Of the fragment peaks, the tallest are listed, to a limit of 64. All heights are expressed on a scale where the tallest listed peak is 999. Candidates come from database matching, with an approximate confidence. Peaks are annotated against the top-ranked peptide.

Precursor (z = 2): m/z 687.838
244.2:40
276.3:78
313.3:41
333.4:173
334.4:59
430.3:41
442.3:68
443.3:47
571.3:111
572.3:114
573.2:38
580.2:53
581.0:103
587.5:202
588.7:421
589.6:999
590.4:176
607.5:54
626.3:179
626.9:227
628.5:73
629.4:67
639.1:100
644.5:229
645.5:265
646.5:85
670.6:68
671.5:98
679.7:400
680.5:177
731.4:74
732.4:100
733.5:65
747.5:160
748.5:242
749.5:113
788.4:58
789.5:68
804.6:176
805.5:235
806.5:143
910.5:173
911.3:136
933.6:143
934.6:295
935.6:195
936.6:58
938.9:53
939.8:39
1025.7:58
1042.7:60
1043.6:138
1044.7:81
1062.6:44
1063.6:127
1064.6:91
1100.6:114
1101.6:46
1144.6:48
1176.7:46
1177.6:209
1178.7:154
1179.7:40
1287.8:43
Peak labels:
y2+ +TR: 276.3
y5+ +PTI: 587.5
y6+ +C(+57.02): 747.5
y7+ +E(+57.02): 933.6
y8+ +E: 1062.6
y9+ +N: 1176.7
y9++: 588.7
b3+ +VVN: 313.3
b4+ +E: 442.3
b5+ +E(+57.02): 628.5
b6+ +C(+57.02): 788.4
Assignment: VVNEE(+57.02)C(+57.02)PTITR
Confidence in the match: unlikely, 30%
Neutral mass: 1373.661 Da

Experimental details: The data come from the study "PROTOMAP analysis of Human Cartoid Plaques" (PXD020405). Taxon: Homo sapiens. The study compares the proteome of ruptured (ulcerated) regions of human carotid atherosclerotic plaques with stable plaque tissue from the same specimens, using the PROTOMAP approach. Recorded for this sample: material: carotid atherosclerotic plaque tissue; clinical group: carotid atherosclerosis; method: SDS-PAGE in-gel tryptic digest, label-free LC-MS/MS; fraction: gel band 1. Protein digestion was performed with trypsin. Fragmentation technique: CID. MS2 resolution: low (0.5 m/z tolerance).